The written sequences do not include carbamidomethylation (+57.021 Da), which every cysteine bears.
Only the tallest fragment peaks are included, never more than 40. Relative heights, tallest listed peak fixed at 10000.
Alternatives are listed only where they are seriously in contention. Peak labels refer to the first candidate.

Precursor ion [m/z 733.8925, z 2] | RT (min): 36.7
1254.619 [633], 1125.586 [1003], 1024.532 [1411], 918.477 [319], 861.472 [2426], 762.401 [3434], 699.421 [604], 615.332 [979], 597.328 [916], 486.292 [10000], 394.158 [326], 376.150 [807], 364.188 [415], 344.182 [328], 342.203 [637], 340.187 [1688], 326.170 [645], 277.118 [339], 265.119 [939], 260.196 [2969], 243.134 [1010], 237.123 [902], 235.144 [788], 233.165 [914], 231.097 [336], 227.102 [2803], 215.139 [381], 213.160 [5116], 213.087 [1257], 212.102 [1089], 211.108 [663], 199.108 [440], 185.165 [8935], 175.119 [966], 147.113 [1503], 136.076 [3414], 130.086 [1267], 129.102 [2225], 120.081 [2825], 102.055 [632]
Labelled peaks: y1 +K 147.113; y2 +L 260.196; y4 +PE 486.292; y5 +E 615.332; y6 +F 762.401; y7 +V 861.472; y8 +Y 1024.532; y9 +T 1125.586; y10 +E 1254.619; b2 +VL 213.160; b3 +E 342.203; y1-H2O 129.102; y1-NH3 130.086; y5-H2O 597.328; a2 185.165; internal EP-CO 199.108; internal ET-H2O 213.087; internal LE-CO 215.139; internal EP 227.102; internal ET 231.097; internal TY-CO 237.123; internal LE 243.134; internal TY 265.119; internal FE 277.118; internal LET-H2O 326.170; internal PEL 340.187; internal LET 344.182; internal TYV 364.188; internal ETY-H2O 376.150; internal ETY 394.158; immonium E 102.055; immonium F 120.081; immonium Y 136.076
Putative peptide: VLETYVFEPELK
Reliability: confident
Runners-up: -
Mods: none
Formula: C70H107N13O21
Precursor error: -0.0 ppm
Cleavages seen: 9 of 11
Source protein: Long chain fatty Acyl CoA synthetase (LMXM_03_0230, E9AJQ8)
Observed mass: 1465.770 Da
Residues whose order the peaks leave open: V1-L2, P9-E10

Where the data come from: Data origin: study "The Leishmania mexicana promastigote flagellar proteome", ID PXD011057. This sample is of Leishmania mexicana MHOM/GT/2001/U1103 origin. Sample details: run type: fraction series; time: promastigote stage; material: deflagellated cell bodies; extract: detergent-soluble (1% octylglucoside supernatant); fraction: gel slice 3. Proteolysis was carried out with trypsin. Acquired on Q Exactive.